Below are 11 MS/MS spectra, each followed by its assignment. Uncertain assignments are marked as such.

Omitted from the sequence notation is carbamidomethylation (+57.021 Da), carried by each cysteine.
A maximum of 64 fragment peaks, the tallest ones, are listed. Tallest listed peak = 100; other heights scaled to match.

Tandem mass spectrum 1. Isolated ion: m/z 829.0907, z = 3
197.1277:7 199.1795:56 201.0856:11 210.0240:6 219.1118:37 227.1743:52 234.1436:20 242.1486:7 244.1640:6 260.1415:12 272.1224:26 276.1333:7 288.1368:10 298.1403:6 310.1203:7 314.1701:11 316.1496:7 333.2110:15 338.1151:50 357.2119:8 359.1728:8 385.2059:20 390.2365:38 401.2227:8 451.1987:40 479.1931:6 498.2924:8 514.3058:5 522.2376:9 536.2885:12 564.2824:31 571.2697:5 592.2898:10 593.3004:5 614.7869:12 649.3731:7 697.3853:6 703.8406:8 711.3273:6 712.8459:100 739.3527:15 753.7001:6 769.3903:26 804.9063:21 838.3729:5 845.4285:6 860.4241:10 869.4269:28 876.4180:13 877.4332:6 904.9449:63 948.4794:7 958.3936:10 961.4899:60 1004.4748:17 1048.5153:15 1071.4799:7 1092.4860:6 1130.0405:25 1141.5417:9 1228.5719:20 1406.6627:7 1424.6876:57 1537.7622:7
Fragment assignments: 234.1436: y2; 333.2110: y3; 592.2898: y6; 739.3527: y7; 876.4180: y8; 1004.4748: y10; 1141.5417: y11; 571.2697: y11(2+); 1228.5719: y12; 614.7869: y12(2+); 1424.6876: y14; 712.8459: y14(2+); 869.4269: y17(2+); 904.9449: y18(2+); 961.4899: y19(2+); 288.1368: y6-17(2+); 1406.6627: y14-18; 703.8406: y14-18(2+); 860.4241: y17-18(2+); 197.1277: int PV; 201.0856: int AE; 272.1224: int AEA; 314.1701: int LAE; 385.2059: int LAEA; 593.3004: y6+i; 877.4332: y8+i
Interpretation: (ac)-LLYMLAEALPVSHGAHFSGDVSK isolated at M+1
Certainty: confident, 99%
Calculated monoisotopic mass: 2483.2519 Da
Bond coverage: 12 of 22
Residues the ladder does not order: L1-M4, E7-L9, P10-V11, G14-A15, S18-D20, S22-K23

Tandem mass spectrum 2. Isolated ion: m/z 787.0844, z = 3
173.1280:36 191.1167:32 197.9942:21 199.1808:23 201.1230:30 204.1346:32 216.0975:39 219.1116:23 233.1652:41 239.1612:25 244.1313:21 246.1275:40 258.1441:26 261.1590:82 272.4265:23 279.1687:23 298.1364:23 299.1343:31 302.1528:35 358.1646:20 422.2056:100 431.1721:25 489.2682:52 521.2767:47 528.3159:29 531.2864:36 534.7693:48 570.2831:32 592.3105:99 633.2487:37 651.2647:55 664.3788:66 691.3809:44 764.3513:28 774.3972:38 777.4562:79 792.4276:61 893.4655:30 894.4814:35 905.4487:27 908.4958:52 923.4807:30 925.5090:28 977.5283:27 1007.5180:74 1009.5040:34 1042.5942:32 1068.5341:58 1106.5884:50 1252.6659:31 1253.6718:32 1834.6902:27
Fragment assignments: 204.1346: y2; 422.2056: y4; 521.2767: y5; 592.3105: y6; 691.3809: y7; 792.4276: y8; 893.4655: y9; 1007.5180: y10; 1106.5884: y11; 664.3788: b7; 777.4562: b8; 908.4958: b9; 1068.5341: b10; 534.7693: b10(2+); 1252.6659: b12; 528.3159: y6-64; 1042.5942: y11-64; 173.1280: int TV-28; 201.1230: int TV; 216.0975: int NT; 894.4814: y9+i; 1253.6718: b12+i
Interpretation: LAHTLGALMCLAVNTTVAVAM(ox)GK isolated at M+1
Certainty: confident, 99%
Calculated monoisotopic mass: 2357.2269 Da
Bond coverage: 13 of 22
Residues the ladder does not order: L1-A7, L11-A12, A20-M21, G22-K23

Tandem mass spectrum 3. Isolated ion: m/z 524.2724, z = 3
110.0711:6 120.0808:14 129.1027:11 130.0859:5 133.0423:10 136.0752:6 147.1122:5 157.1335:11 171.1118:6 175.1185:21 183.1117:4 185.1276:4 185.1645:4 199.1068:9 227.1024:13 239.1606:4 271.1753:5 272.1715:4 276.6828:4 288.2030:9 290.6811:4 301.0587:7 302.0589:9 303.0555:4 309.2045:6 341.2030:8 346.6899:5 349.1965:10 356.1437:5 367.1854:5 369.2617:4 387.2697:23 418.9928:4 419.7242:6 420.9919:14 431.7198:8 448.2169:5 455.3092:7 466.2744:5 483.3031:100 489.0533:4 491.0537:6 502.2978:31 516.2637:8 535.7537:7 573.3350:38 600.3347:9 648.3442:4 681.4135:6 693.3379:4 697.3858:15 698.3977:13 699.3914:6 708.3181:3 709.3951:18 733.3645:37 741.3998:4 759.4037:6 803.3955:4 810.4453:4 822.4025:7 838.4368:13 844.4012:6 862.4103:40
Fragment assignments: 175.1185: y1; 288.2030: y2; 387.2697: y3; 502.2978: y4; 573.3350: y5; 733.3645: y6; 367.1854: y6(2+); 862.4103: y7; 369.2617: b3; 483.3031: b4; 290.6811: b5(2+); 709.3951: b6; 838.4368: b7; 419.7242: b7(2+); 271.1753: y2-17; 844.4012: y7-18; 535.7537: y9-18(2+); 120.0808: b2-17(2+); 466.2744: b4-17; 346.6899: b6-17(2+); 455.3092: a4; 810.4453: a7; 199.1068: int PE-28; 227.1024: int PE; 356.1437: int PEE; 133.0423: imm C(cam)
Interpretation: VRLNPEECADVLR
Certainty: confident, 99%
Calculated monoisotopic mass: 1569.7933 Da
Precursor mass error: +1.3 ppm
Bond coverage: 10 of 12
Residues the ladder does not order: V1-L3

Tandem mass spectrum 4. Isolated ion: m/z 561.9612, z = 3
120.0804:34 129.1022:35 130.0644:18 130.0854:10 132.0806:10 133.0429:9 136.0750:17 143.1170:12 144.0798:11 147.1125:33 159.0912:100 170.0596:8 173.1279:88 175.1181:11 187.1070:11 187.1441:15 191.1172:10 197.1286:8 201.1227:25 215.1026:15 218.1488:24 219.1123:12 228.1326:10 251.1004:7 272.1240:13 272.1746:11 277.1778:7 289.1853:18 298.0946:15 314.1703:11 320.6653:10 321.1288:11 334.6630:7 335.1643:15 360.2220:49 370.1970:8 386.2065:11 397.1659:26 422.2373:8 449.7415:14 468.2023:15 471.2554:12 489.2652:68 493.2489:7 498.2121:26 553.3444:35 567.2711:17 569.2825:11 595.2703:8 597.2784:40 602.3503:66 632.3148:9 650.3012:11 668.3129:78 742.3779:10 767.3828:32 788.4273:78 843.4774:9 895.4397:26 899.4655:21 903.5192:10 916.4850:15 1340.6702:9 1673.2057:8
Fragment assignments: 147.1125: y1; 218.1488: y2; 289.1853: y3; 360.2220: y4; 489.2652: y5; 602.3503: y6; 788.4273: y7; 916.4850: y8; 201.1227: b2; 498.2121: b4; 597.2784: b5; 668.3129: b6; 334.6630: b6(2+); 767.3828: b7; 895.4397: b8; 129.1022: y1-18; 130.0854: y1-17; 471.2554: y5-18; 386.2065: y7-17(2+); 899.4655: y8-17; 449.7415: y8-18(2+); 650.3012: b6-18; 173.1279: a2; 569.2825: a5; 228.1326: int VQ; 272.1240: int EAA; 298.0946: int CH; 314.1703: int LEA; 397.1659: int VCH; 468.2023: int CHVA; 133.0429: imm C(cam); 159.0912: imm W; 335.1643: b6(2+)+i
Interpretation: TVCHVAVQWLEAAAK isolated at M+1
Certainty: confident, 99%
Calculated monoisotopic mass: 1681.8610 Da
Bond coverage: 12 of 14
Residues the ladder does not order: T1-V2, C3-H4

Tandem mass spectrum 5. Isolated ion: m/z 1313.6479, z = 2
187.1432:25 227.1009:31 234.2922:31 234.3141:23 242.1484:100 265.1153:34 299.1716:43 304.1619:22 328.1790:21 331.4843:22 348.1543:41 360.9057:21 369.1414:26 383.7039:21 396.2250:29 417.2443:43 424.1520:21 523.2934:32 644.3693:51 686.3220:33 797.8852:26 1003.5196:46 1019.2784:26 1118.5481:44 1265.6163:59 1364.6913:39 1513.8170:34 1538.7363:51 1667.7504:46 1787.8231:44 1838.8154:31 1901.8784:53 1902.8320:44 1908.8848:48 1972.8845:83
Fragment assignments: 304.1619: y2; 417.2443: y3; 644.3693: y5; 1003.5196: y8; 1118.5481: y9; 1265.6163: y10; 1364.6913: y11; 1538.7363: y13; 1901.8784: y16; 1972.8845: y17; 242.1484: b2; 1908.8848: y17-64; 523.2934: b5-17; 299.1716: int QLG
Interpretation: LQLGQLASM(ox)ESSVFDDMINLLER isolated at M+1
Certainty: confident, 98%
Calculated monoisotopic mass: 2624.2826 Da
Bond coverage: 11 of 22
Residues the ladder does not order: L1-Q2, L3-L6, S8-E10, D16-I18, N19-L20, E22-R23

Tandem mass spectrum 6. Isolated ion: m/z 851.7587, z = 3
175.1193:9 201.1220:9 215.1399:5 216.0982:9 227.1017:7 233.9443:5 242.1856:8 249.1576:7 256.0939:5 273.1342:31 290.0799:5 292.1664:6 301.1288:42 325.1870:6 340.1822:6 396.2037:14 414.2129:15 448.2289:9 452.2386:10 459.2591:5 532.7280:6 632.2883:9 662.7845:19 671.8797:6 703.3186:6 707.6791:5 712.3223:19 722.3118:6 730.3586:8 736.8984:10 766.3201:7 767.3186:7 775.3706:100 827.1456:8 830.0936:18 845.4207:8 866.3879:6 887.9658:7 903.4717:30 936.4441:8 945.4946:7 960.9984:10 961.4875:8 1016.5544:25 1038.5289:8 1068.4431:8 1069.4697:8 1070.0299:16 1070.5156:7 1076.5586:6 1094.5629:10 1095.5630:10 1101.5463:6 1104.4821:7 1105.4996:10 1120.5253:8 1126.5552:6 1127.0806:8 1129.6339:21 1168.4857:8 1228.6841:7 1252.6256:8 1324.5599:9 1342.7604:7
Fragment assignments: 175.1193: y1; 448.2289: y3; 775.3706: y6; 903.4717: y7; 452.2386: y7(2+); 1016.5544: y8; 1129.6339: y9; 1228.6841: y10; 1342.7604: y11; 671.8797: y11(2+); 960.9984: y16(2+); 1070.0299: y18(2+); 1126.5552: y19(2+); 301.1288: b2; 414.2129: b3; 632.2883: b5; 1324.5599: b11; 662.7845: b11(2+); 712.3223: b12(2+); 1094.5629: y19-64(2+); 396.2037: b3-18; 532.7280: b9-18(2+); 703.3186: b12-18(2+); 273.1342: a2; 830.0936: prec-64(3+); 845.4207: prec-18(3+); 216.0982: int SQ; 242.1856: int LK; 961.4875: y16(2+)+i; 1070.5156: y18(2+)+i
Interpretation: HYIAM(ox)FESSQNVLLKPTESWR isolated at M+1
Certainty: confident, 99%
Calculated monoisotopic mass: 2551.2529 Da
Bond coverage: 11 of 20
Residues the ladder does not order: H1-Y2, A4-M5, F6-Q10, P16-E18, S19-W20

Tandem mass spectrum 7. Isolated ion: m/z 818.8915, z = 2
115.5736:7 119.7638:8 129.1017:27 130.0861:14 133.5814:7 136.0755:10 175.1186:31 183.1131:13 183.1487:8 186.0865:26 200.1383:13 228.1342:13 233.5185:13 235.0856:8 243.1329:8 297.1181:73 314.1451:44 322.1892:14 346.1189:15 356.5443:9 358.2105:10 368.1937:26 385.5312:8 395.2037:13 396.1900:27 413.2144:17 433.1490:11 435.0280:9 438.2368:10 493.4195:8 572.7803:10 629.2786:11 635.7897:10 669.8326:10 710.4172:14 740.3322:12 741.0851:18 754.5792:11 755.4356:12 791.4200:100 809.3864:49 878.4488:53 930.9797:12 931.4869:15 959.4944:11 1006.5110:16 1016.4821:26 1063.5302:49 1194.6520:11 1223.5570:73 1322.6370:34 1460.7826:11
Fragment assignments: 175.1186: y1; 322.1892: y2; 791.4200: y6; 878.4488: y7; 1006.5110: y8; 1063.5302: y9; 1223.5570: y10; 1322.6370: y11; 186.0865: b2; 314.1451: b3; 413.2144: b4; 297.1181: b3-17; 395.2037: b4-18; 396.1900: b4-17; 809.3864: prec-18(2+); 200.1383: int QV-28; 228.1342: int QV; 346.1189: int CGQ; 433.1490: int CGQS
Interpretation: QGQVCGQSPPFQFR isolated at M+1
Certainty: confident, 99%
Calculated monoisotopic mass: 1634.7624 Da
Bond coverage: 9 of 13
Residues the ladder does not order: Q1-G2, P9-Q12

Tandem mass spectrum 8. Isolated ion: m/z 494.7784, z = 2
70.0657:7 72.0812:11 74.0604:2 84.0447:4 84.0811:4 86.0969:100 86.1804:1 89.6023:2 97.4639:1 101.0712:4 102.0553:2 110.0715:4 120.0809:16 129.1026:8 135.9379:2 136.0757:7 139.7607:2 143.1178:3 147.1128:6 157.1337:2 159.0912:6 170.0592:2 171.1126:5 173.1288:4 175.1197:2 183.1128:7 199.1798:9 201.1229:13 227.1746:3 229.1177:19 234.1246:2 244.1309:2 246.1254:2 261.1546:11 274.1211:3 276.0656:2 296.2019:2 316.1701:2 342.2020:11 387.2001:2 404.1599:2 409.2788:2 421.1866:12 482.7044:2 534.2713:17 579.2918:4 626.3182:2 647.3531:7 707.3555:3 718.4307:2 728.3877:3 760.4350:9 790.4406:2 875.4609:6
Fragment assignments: 147.1128: y1; 261.1546: y2; 421.1866: y3; 534.2713: y4; 647.3531: y5; 760.4350: y6; 875.4609: y7; 229.1177: b2; 342.2020: b3; 129.1026: y1-18; 244.1309: y2-17; 404.1599: y3-17; 201.1229: a2; 199.1798: int LI-28; 227.1746: int LI; 246.1254: int LC-28; 274.1211: int LC; 387.2001: int ILC; 84.0811: imm K-17; 86.0969: imm L/I
Interpretation: LDLILCNK
Certainty: confident, 99%
Calculated monoisotopic mass: 987.5423 Da
Precursor mass error: -0.1 ppm
Bond coverage: 7 of 7
Residues the ladder does not order: none

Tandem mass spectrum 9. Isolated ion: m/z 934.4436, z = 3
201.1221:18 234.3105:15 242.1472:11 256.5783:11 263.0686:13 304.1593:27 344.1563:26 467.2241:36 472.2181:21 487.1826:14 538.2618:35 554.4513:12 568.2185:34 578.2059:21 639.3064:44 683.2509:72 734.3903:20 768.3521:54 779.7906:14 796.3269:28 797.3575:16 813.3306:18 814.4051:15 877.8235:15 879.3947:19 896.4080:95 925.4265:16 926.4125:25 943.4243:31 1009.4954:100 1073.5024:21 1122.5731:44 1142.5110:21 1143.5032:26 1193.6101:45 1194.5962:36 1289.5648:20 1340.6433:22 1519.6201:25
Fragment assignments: 304.1593: y2; 467.2241: y3; 538.2618: y4; 639.3064: y5; 768.3521: y6; 896.4080: y7; 1009.4954: y8; 1122.5731: y9; 1193.6101: y10; 1340.6433: y11; 344.1563: b3; 472.2181: b4; 814.4051: b8; 879.3947: y7-17; 925.4265: b9-18; 926.4125: b9-17; 242.1472: int LQ; 1194.5962: y10+i
Interpretation: TNQQTAGLEIM(ox)EQM(ox)ALLQETAYER isolated at M+1
Certainty: confident, 99%
Calculated monoisotopic mass: 2799.3055 Da
Bond coverage: 13 of 23
Residues the ladder does not order: T1-Q3, T5-L8, E9-Q13, E23-R24

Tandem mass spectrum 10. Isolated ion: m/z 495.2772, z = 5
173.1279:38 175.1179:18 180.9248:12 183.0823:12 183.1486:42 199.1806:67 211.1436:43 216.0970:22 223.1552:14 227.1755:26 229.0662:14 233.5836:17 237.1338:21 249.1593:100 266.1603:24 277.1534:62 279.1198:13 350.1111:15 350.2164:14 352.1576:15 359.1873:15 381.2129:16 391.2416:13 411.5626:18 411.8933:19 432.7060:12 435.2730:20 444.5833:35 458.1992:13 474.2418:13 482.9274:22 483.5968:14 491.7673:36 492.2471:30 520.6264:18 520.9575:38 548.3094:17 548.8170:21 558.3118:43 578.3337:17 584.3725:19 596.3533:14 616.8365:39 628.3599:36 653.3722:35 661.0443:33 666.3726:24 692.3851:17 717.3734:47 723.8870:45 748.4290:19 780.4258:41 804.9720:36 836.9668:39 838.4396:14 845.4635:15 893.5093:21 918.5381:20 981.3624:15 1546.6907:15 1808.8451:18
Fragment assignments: 175.1179: y1; 717.3734: y6; 359.1873: y6(2+); 845.4635: y7; 491.7673: y8(2+); 548.3094: y9(2+); 616.8365: y10(2+); 411.5626: y10(3+); 666.3726: y11(2+); 444.5833: y11(3+); 723.8870: y12(2+); 482.9274: y12(3+); 780.4258: y13(2+); 520.6264: y13(3+); 836.9668: y14(2+); 558.3118: y14(3+); 893.5093: y15(2+); 628.3599: y16(3+); 277.1534: b2; 492.2471: b4; 653.3722: y6-64; 918.5381: y8-64; 748.4290: y13-64(2+); 804.9720: y14-64(2+); 474.2418: b4-18; 249.1593: a2; 183.1486: int PL-28; 199.1806: int LL-28; 211.1436: int PL; 216.0970: int SQ; 227.1755: int LL; 237.1338: int VH; 266.1603: int HK; 350.2164: int VHI; 352.1576: int DVH; 411.8933: y10(3+)+i; 520.9575: y13(3+)+i; 548.8170: y9(2+)+i
Interpretation: YISQPPLLLDVHIHKPM(ox)LNAR isolated at M+1
Certainty: confident, 99%
Calculated monoisotopic mass: 2470.3519 Da
Bond coverage: 14 of 20
Residues the ladder does not order: Y1-I2, S3-Q4, P16-A20

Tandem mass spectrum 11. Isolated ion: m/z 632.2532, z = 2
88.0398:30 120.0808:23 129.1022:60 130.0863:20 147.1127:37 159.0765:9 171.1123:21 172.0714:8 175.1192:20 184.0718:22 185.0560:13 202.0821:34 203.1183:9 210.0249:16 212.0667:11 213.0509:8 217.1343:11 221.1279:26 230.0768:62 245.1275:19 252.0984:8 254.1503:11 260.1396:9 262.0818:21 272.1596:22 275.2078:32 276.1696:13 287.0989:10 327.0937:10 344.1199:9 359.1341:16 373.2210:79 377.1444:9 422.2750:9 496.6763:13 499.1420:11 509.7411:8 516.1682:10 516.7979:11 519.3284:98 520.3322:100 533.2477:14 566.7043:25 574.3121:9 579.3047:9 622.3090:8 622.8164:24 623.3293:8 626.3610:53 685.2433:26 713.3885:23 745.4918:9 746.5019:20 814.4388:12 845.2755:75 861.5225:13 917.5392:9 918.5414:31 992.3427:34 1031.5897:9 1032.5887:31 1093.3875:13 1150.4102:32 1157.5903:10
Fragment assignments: none
Interpretation: unidentified

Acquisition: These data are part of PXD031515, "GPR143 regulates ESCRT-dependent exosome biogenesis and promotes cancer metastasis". The sample was sourced from Homo sapiens. Source instrument: Q Exactive.